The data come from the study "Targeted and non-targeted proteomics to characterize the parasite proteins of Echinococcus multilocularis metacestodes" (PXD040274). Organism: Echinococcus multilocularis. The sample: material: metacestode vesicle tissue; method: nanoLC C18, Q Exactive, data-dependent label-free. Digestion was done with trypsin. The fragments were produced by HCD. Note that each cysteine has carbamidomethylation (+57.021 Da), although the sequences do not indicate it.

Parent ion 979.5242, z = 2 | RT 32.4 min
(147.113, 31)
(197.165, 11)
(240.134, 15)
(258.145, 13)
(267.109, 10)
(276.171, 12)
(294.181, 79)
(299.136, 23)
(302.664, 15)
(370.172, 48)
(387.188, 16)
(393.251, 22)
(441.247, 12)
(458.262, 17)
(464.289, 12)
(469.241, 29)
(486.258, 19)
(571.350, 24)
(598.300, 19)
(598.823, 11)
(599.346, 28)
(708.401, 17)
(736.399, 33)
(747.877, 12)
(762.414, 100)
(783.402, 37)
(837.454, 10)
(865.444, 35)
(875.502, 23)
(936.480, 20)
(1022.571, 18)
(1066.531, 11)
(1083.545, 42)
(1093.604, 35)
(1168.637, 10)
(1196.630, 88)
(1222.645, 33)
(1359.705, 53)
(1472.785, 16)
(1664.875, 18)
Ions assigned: {"147.113": "y1", "294.181": "y2", "393.251": "y3", "464.289": "y4", "762.414": "y7", "875.502": "y8", "1022.571": "y9", "1093.604": "y10", "1222.645": "y11", "1359.705": "y12", "1472.785": "y13", "258.145": "b2", "387.188": "b3", "486.258": "b4", "599.346": "b5", "736.399": "b6", "865.444": "b7", "936.480": "b8", "1083.545": "b9", "1196.630": "b10", "598.823": "b10++", "747.877": "b13++", "783.402": "b14++", "1664.875": "b15", "276.171": "y2-H2O", "240.134": "b2-H2O", "1066.531": "b9-NH3", "458.262": "a4", "708.401": "a6", "1168.637": "a10", "267.109": "internal HE", "299.136": "internal PSN", "370.172": "internal PSNA", "469.241": "internal PSNAV"}
Ranked matches:
  KEEVIHEAFLPSNAVFK [99%]
Formula: C91H140N22O26 | Theoretical neutral mass: 1957.0309 Da | Explained intensity: 92% | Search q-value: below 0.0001 | Protein match: Dipeptidyl peptidase 3 (EmuJ_001028100, A0A068YK72) | Neutral mass: 1957.034 Da | Order not fixed by the main ion series: K1-E2, P11-N13